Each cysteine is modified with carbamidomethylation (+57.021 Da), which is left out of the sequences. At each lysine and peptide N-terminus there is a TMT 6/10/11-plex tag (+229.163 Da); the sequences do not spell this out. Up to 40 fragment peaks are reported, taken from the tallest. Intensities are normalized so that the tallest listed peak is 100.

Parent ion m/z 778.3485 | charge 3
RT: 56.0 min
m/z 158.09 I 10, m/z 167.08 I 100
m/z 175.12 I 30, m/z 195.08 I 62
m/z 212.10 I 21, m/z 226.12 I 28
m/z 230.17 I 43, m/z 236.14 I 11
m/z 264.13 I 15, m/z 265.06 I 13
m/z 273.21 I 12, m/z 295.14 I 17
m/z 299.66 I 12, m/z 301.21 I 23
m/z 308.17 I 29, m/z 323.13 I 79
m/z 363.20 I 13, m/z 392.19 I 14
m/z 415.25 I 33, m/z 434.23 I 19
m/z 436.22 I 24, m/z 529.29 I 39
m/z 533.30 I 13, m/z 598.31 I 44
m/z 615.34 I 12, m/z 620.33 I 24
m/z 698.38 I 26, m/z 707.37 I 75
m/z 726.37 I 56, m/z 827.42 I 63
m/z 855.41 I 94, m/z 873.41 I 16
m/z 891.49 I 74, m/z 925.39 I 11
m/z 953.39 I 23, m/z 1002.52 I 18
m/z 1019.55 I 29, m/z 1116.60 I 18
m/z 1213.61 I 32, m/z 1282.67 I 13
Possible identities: {"ANNS(ph)QEPS(ph)PQLASSVASTR": "high"}
PTMs: phosphorylation on S4 and phosphorylation on S8; Theoretical neutral mass: 2332.0300 Da; Precursor mass error: -2.7 ppm; Cleavages seen: 13 of 18; From protein: PDZ and LIM domain protein 5 (PDLIM5, Q96HC4); Protein's organism: Homo sapiens
What each peak is: 158.09 y_1-NH3 | 175.12 y_1 | 226.12 int(PQ) | 230.17 intact tag | 265.06 int(PS(ph)) | 273.21 a_1 | 301.21 b_1 | 363.20 y_3 | 415.25 b_2 | 434.23 y_4 | 529.29 b_3 | 533.30 y_5 | 598.31 b_4-H3PO4 | 620.33 y_6 | 707.37 y_7 | 726.37 b_5-H3PO4 | 855.41 b_6-H3PO4 | 891.49 y_9 | 925.39 a_6 | 953.39 b_6 | 1002.52 y_10-NH3 | 1019.55 y_10 | 1116.60 y_11 | 1282.67 y_13-H3PO4

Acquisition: This one is from Homo sapiens. Sample details: material: biliary tract cancer cells; strain: KKU-100; time: 30 min; extract: Fe(III)-IMAC phosphopeptide enrichment. The proteins underwent trypsin digestion. Instrument: Q Exactive.